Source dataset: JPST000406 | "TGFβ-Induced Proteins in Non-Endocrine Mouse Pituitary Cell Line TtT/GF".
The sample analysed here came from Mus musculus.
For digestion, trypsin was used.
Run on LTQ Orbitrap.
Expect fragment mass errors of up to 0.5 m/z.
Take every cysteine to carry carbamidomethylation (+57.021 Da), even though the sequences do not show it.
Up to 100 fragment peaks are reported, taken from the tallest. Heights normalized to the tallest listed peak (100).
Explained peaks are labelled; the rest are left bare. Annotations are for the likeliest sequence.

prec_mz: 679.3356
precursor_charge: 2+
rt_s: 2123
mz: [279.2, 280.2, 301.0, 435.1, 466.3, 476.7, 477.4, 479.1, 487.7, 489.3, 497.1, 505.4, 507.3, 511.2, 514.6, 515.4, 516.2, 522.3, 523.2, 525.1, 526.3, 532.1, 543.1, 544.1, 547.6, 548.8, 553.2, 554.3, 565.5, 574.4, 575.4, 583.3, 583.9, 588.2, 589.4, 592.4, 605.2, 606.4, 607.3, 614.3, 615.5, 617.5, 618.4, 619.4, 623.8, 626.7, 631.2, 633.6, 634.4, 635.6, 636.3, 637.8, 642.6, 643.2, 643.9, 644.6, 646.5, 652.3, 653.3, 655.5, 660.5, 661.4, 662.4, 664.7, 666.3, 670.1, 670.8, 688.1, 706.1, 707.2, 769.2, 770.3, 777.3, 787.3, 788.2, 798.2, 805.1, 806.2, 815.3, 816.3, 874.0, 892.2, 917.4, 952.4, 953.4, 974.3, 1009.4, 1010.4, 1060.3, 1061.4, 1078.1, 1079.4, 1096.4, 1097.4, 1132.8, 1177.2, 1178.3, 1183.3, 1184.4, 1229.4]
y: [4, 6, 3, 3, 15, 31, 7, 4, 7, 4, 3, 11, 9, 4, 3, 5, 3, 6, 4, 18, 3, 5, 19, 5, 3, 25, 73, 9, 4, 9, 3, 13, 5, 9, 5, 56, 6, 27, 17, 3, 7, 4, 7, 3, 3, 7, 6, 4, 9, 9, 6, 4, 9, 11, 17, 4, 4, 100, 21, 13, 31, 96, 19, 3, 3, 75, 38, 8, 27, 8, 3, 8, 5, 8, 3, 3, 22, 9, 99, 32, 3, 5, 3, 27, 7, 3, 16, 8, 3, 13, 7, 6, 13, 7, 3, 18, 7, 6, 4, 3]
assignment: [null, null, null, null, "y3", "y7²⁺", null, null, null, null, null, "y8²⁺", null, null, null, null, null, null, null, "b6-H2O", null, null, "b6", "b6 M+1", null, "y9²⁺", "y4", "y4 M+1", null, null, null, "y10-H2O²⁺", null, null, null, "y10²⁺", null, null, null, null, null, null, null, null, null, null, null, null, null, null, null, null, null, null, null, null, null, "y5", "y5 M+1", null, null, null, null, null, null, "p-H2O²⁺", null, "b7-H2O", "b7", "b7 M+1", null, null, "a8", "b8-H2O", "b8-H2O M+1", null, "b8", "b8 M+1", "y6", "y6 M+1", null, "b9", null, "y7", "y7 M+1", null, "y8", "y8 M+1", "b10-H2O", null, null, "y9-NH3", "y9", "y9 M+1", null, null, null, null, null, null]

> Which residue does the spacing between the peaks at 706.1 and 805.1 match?
Subtraction gives 99.0, which matches the residue mass of valine (V) (99.1).

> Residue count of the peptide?
It has 12 residues.

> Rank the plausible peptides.
* SSSSGHYVSWVR[+6.0201]	confident

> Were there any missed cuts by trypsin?
Count: 0.

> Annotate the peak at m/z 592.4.
The peak at m/z 592.4 belongs to y10²⁺, i.e. the last 10 residues (SSGHYVSWVR), charge 2+.

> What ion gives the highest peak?
m/z: 652.3 | Ion: y5 | Description: the last 5 residues (VSWVR), charge 1+

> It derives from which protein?
Ubiquitin carboxyl-terminal hydrolase 14 (Usp14, Q9JMA1), residues 429 to 440.